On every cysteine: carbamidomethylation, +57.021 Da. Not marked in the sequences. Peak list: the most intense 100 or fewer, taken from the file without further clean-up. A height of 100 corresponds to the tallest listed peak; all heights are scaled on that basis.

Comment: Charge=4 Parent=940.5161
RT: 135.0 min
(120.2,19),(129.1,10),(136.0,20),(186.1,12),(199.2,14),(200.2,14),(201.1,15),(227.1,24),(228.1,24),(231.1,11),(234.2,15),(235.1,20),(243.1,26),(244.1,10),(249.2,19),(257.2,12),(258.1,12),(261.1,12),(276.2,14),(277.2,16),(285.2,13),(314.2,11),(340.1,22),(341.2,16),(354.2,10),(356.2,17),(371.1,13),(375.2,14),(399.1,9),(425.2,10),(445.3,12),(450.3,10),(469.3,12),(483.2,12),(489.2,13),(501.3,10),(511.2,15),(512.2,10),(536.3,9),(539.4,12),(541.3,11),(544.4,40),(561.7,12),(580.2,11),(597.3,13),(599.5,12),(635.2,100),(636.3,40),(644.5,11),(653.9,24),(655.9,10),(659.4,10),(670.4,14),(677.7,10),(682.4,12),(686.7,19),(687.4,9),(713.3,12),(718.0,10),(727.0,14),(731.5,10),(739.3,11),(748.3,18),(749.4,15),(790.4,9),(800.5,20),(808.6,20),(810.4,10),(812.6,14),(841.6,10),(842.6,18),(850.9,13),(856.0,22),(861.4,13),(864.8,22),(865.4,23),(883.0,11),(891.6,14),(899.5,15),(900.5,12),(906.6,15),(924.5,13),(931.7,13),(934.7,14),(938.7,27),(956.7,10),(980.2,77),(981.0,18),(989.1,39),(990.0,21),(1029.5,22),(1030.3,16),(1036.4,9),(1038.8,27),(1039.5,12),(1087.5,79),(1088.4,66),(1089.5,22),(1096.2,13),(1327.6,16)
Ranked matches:
1. IYPHPPKPVQDIETLFTVLLNQQPELLPYVEK (90%)
Molecular formula: C178H276N40O49
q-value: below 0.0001
Source protein: Putative virion structural protein 6 (SPN3US_0062, G5DEF5)
Location: 280-311
Species: Salmonella phage
Neutral mass: 3758.035 Da
Annotation: 276.2 y2 +EK; 375.2 y3 +V; 635.2 y5 +PY; 748.3 y6 +L; 861.4 y7 +L; 1087.5 y9 +PE; 544.4 y9^2; 277.2 b2 +IY; 511.2 b4 +PH; 1029.5 b9; 808.6 b14^2; 989.1 b17^2 +LFT; 1038.8 b18^2 +V; 980.2 b17-H2O^2; 120.2 imm(F); 136.0 imm(Y); 636.3 y5 13C; 1088.4 y9 13C

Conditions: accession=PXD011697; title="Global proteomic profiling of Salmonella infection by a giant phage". Sample organism: Salmonella phage SPN3US. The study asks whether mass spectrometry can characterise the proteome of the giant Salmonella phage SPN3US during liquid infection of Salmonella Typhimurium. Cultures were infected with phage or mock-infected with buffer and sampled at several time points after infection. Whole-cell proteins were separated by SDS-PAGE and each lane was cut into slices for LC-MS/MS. The sample: material: cells; medium: M9CA medium with glucose. enzyme=trypsin. The spectra were recorded on Orbitrap Fusion Lumos. Fragment m/z values are accurate only to about 0.5.